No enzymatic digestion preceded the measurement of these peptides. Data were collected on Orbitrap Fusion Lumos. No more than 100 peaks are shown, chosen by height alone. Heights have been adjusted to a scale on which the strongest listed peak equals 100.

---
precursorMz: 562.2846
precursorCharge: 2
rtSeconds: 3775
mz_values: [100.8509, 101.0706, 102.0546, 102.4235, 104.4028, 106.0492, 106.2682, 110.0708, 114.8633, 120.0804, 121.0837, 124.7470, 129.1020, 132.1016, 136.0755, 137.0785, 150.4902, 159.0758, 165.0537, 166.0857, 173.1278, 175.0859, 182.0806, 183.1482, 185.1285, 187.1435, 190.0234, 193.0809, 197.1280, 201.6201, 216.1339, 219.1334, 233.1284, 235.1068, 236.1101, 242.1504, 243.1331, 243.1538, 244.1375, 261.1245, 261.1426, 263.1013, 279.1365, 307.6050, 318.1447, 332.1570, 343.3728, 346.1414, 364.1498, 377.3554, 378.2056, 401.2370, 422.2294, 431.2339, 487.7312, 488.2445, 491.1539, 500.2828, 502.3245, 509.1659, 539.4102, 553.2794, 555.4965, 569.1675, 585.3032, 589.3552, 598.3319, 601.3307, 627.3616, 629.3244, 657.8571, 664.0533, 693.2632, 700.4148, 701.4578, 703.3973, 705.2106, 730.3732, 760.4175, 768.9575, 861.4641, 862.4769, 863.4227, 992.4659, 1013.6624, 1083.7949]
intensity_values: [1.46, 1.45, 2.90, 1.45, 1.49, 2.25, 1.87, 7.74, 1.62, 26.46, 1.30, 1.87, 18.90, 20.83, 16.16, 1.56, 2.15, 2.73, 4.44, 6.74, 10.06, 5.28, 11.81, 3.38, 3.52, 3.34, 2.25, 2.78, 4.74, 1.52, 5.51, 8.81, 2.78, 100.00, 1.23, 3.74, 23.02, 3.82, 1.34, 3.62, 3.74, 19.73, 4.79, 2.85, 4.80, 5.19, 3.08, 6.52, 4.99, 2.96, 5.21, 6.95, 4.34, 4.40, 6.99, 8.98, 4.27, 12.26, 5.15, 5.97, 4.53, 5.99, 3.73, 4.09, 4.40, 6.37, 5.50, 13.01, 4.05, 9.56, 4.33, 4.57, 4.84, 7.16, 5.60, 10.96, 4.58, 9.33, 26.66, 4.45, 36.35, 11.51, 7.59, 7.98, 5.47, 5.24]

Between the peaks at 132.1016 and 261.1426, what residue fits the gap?
Gap 129.0410: glutamate (E), residue mass 129.0426.

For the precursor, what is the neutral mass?
1122.555 Da. Working: subtract the proton mass 1.00728 from the m/z, then multiply by 2.

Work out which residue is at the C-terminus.
Leucine or isoleucine, i.e. L/I.

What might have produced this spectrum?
{"DFTGNSKLEL": 0.99}

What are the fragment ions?
- y1 +L, 132.1016
- y2 +E, 261.1426
- y4 +KL, 502.3245
- y5 +S, 589.3552
- y6 +N, 703.3973
- y7 +G, 760.4175
- y8 +T, 861.4641
- y8++, 431.2339
- b2 +DF, 263.1013
- b3 +T, 364.1498
- b8, 863.4227
- b9 +E, 992.4659
- y2-H2O, 243.1331
- y8-H2O++, 422.2294
- b3-H2O, 346.1414
- b9-H2O++, 487.7312
- a2, 235.1068
- precursor-H2O++, 553.2794
- internal-TG, 159.0758
- internal-SK, 216.1339
- imm. E, 102.0546
- imm. F, 120.0804
- imm. F iso1, 121.0837
- a2 iso1, 236.1101
- y2-H2O iso1, 244.1375

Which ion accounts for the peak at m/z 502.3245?
The ion observed at m/z 502.3245 is y4. It represents the last 4 residues (KLEL), charge 1+.